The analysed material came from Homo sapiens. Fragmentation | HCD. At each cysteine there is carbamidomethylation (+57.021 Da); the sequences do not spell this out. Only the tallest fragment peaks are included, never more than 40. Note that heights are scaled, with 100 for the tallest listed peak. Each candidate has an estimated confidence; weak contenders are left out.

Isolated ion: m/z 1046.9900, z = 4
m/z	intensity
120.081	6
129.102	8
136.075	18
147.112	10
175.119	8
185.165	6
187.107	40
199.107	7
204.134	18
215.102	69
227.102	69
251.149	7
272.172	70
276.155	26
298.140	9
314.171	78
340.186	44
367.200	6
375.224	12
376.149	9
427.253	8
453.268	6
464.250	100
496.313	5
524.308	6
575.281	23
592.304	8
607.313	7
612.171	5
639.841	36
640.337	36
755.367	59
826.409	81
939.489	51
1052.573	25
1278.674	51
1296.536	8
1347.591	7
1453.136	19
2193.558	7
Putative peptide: FGMCKEHMMDGVTTRTFCGTPDYIAPEIIAYQPYGK, probable
Formula: C185H278N46O55S5
Matched intensity: 69%
Cleavages seen: 10 of 35
Protein: Protein kinase C alpha type (PRKCA, P17252)
Position in protein: 482-517
Observed mass: 4183.931 Da
Marked peaks:
* 120.081 = imm(F)
* 129.102 = y1-H2O
* 136.075 = imm(Y)
* 147.112 = y1
* 187.107 = y2-NH3
* 199.107 = internal-TP
* 204.134 = y2
* 227.102 = internal-PE
* 298.140 = internal-APE
* 340.186 = internal-PEI
* 367.200 = y3
* 376.149 = internal-PDY
* 427.253 = internal-EIIA
* 453.268 = internal-PEII
* 464.250 = y4
* 524.308 = internal-PEIIA
* 575.281 = y5-NH3
* 592.304 = y5
* 639.841 = y11 2+
* 640.337 = y11 2+ isotope
* 755.367 = y6
* 826.409 = y7
* 939.489 = y8
* 1052.573 = y9
* 1278.674 = y11